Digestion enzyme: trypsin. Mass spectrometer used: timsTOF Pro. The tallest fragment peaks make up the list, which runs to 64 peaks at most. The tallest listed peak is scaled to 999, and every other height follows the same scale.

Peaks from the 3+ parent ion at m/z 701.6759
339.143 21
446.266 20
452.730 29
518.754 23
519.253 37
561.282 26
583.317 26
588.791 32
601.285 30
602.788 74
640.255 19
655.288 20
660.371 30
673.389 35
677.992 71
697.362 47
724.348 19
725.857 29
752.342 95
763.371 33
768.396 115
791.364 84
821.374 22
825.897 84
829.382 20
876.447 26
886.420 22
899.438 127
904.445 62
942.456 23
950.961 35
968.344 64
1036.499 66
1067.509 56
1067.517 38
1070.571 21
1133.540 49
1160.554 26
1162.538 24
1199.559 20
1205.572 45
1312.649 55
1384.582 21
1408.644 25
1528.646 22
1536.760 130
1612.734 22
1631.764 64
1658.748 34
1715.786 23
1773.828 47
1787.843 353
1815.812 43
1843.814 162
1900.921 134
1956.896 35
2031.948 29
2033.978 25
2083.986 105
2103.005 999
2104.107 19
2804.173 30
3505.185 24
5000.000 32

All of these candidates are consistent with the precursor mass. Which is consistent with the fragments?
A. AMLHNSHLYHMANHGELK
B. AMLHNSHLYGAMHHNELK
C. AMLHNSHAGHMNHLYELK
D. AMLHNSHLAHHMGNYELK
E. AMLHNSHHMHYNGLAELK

A, which is AMLHNSHLYHMANHGELK.

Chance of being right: 99%
Annotation: 339.143 = internal HNS | 446.266 = y4 | 452.730 = b8++ | 518.754 = y9++ | 583.317 = y5 | 602.788 = b10++ | 677.992 = y17+++ | 697.362 = y6 | 752.342 = b13-NH3++ | 763.371 = a7 | 768.396 = y7 | 791.364 = b7 | 825.897 = y14++ | 829.382 = b14++ | 876.447 = a8 | 899.438 = y8 | 904.445 = b8 | 942.456 = y16-NH3++ | 950.961 = y16++ | 1036.499 = y9 | 1067.509 = b9 | 1199.559 = y10 | 1312.649 = y11 | 1536.760 = y13 | 1787.843 = y15 | 1815.812 = a16 | 1843.814 = b16 | 1900.921 = y16 | 1956.896 = b17 | 2031.948 = y17 | 2103.005 = p